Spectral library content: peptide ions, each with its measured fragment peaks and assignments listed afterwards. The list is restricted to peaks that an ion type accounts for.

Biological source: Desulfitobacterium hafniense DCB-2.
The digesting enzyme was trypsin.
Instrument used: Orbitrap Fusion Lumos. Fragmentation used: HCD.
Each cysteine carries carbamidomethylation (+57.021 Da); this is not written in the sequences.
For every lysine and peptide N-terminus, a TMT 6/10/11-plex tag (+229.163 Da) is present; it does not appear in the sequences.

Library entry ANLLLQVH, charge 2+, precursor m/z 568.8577
156.0777;999 "y(1)"
528.3386;568 "b(3)"
641.4227;501 "b(4)"
110.0719;490 "imm(H)"
754.5086;340 "b(5)"
415.2532;287 "b(2)"
882.5637;230 "b(6)"
500.3429;228 "a(3)"
230.1718;175 "whole tag"
255.1467;106 "y(2)"
355.2369;85 "int(LLQ)"
228.1378;70 "int(NL)"
Confidence: 99%

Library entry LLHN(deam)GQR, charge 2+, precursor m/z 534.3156
360.2010;999 "y(3)"
475.2285;449 "y(4)"
230.1716;417 "whole tag"
343.2565;409 "b(1)"
456.3412;393 "b(2)"
175.1201;307 "y(1)"
708.4278;307 "b(4)"
315.2614;190 "a(1)"
593.4008;187 "b(3)"
110.0720;117 "imm(H)"
612.2874;102 "y(5)"
565.4056;100 "a(3)"
725.3718;96 "y(6)"
458.2018;91 "y(4)-NH3"
428.3461;71 "a(2)"
343.1745;57 "y(3)-NH3"
186.0885;56 "int(GQ)"
457.2178;55 "y(4)-H2O"
525.8019;51 "precursor-NH3 2+"
765.4489;44 "b(5)"
158.0934;41 "y(1)-NH3"
251.1518;36 "int(LH)"
525.3095;34 "precursor-H2O 2+"
447.2591;34 "b(6) 2+"
865.5129;32 "a(6)"
253.0946;32 "int(HN(deam))"
595.2609;30 "y(5)-NH3"
286.1527;29 "y(2)-NH3"
301.1160;29 "int(N(deam)GQ)"
383.2293;27 "b(5) 2+"
438.1761;24 "int(HN(deam)GQ)"
303.1794;24 "y(2)"
893.5083;23 "b(6)"
112.0877;22 "imm(R-NH3)"
438.2535;21 "b(6)-H2O 2+"
306.6475;21 "y(5) 2+"
223.1566;19 "int(LH-CO)"
Confidence: 99%

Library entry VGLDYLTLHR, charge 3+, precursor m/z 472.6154
614.3745;999 "b(4)"
136.0764;531 "imm(Y)"
526.3124;408 "y(4)"
175.1198;243 "y(1)"
386.2626;166 "b(2)"
499.3473;146 "b(3)"
777.4380;146 "b(5)"
425.2643;138 "y(3)"
312.1796;133 "y(2)"
295.1530;130 "y(2)-NH3"
110.0719;124 "imm(H)"
639.3970;120 "y(5)"
230.1715;99 "whole tag"
329.2407;96 "b(1)"
749.4434;94 "a(5)"
187.1452;57 "int(LT-CO)"
301.2456;45 "a(1)"
621.3862;43 "y(5)-H2O"
509.2859;41 "y(4)-NH3"
158.0932;36 "y(1)-NH3"
352.1996;36 "int(TLH)"
263.6601;27 "y(4) 2+"
802.4580;26 "y(6)"
251.1515;25 "int(LH)"
508.3011;22 "y(4)-H2O"
890.5222;20 "b(6)"
215.1400;20 "int(LT)"
408.2382;18 "y(3)-NH3"
294.1691;16 "y(2)-H2O"
973.5592;15 "b(7)-H2O"
862.5258;14 "a(6)"
213.1358;14 "y(3) 2+"
358.2672;12 "a(2)"
156.5934;12 "y(2) 2+"
Confidence: 99%

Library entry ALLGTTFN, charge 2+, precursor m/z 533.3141
120.0815;999 "imm(F)"
414.2944;829 "b(2)"
584.4012;590 "b(4)"
527.3794;585 "b(3)"
133.0616;456 "y(1)"
685.4495;445 "b(5)"
768.4871;423 "b(6)-H2O"
301.2094;378 "b(1)"
667.4388;336 "b(5)-H2O"
786.4978;227 "b(6)"
657.4546;199 "a(5)"
221.1298;185 "int(TF-CO)"
230.1716;153 "whole tag"
758.5027;145 "a(6)"
263.1043;141 "y(2)-NH3"
280.1310;139 "y(2)"
386.2993;136 "a(2)"
273.2142;105 "a(1)"
499.3842;84 "a(3)"
249.1250;36 "int(TF)"
915.5565;19 "b(7)-H2O"
116.0349;13 "y(1)-NH3"
556.4061;12 "a(4)"
Confidence: 99%

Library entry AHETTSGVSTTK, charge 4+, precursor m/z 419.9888
438.2697;999 "b(2)"
376.2786;523 "y(1)"
301.2094;441 "b(1)"
477.3273;428 "y(2)"
567.3134;346 "b(3)"
219.6382;329 "b(2) 2+"
284.1602;317 "b(3) 2+"
230.1716;278 "whole tag"
410.2746;241 "a(2)"
102.0555;226 "imm(E)"
334.6844;226 "b(4) 2+"
325.6791;223 "b(4)-H2O 2+"
448.2307;203 "b(7)-H2O 2+"
110.0719;182 "imm(H)"
376.2033;122 "b(5)-H2O 2+"
273.2141;117 "a(1)"
668.3614;109 "b(4)"
539.3183;103 "a(3)"
578.3756;91 "y(3)"
913.4645;88 "b(7)"
385.2086;60 "b(5) 2+"
650.3513;54 "b(4)-H2O"
457.2361;52 "b(7) 2+"
895.4538;46 "b(7)-H2O"
459.3168;40 "y(2)-H2O"
665.4087;35 "y(4)"
640.3670;34 "a(4)"
Confidence: 99%

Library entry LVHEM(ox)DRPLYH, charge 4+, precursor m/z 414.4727
110.0719;999 "imm(H)"
156.0777;533 "y(1)"
343.2567;410 "b(1)"
442.3260;391 "b(2)"
230.1716;227 "whole tag"
136.0765;193 "imm(Y)"
315.2615;166 "a(1)"
290.1964;83 "b(3) 2+"
319.1421;61 "y(2)"
579.3860;42 "b(3)"
183.1503;32 "int(PL-CO)"
301.1314;30 "y(2)-H2O"
354.7186;30 "b(4) 2+"
267.1104;29 "int(HE)"
239.1154;27 "int(HE-CO)"
112.0876;26 "imm(R-NH3)"
102.0556;25 "imm(E)"
211.1454;21 "int(PL)"
1013.4920;20 "y(8)-CH4SO isotope"
883.4479;18 "y(7)-CH4SO"
529.2794;17 "y(4)"
1012.4900;17 "y(8)-CH4SO"
Confidence: 98%